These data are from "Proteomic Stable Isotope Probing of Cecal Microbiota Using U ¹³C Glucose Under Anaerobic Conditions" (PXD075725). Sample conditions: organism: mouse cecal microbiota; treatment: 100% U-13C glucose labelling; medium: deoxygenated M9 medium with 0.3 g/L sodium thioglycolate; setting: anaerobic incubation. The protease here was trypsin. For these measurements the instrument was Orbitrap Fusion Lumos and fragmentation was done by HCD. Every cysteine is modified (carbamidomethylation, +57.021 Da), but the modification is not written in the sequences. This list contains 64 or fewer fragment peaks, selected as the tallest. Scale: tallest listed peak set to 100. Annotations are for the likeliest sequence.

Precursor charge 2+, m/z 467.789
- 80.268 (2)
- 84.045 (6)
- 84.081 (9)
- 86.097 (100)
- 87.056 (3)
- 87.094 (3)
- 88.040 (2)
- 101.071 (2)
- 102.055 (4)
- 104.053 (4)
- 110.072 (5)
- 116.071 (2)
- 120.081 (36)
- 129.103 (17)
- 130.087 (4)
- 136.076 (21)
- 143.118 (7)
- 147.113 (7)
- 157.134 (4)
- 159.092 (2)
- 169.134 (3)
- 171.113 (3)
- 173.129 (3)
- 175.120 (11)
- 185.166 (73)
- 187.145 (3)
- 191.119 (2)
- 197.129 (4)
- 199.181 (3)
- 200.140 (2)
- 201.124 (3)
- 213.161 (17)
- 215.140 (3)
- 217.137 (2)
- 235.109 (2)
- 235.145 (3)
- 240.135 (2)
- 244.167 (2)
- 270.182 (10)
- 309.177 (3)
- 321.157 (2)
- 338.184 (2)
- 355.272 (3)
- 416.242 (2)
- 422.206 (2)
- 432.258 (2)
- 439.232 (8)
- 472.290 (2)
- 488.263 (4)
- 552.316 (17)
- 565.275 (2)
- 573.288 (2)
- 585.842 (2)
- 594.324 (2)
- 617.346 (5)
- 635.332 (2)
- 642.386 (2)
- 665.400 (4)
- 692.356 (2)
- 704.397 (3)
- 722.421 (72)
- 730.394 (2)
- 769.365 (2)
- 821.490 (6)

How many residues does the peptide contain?
It has 8 residues.

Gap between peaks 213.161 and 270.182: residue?
The interval measures 57.021 and matches glycine (G), residue mass 57.021.

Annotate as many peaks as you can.
175.120 = y1, 338.184 = y2, 439.232 = y3, 552.316 = y4, 665.400 = y5, 722.421 = y6, 821.490 = y7, 213.161 = b2, 270.182 = b3, 321.157 = y2-NH3, 422.206 = y3-NH3, 185.166 = a2, 143.118 = internal GL-CO, 171.113 = internal GL, 187.145 = internal IT-CO, 197.129 = internal IT-H2O, 215.140 = internal IT, 86.097 = imm(L/I), 136.076 = imm(Y)

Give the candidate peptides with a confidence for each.
LVGLITYR
Estimated confidence: confident, 99%

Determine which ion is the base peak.
mz=86.097; ion=imm(L/I); description=the immonium ion of leucine or isoleucine

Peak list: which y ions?
y1, y2, y3, y4, y5, y6 and y7.

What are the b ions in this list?
b2 and b3.

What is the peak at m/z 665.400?
m/z 665.400 is identified as y5, representing the last 5 residues (LITYR), charge 1+.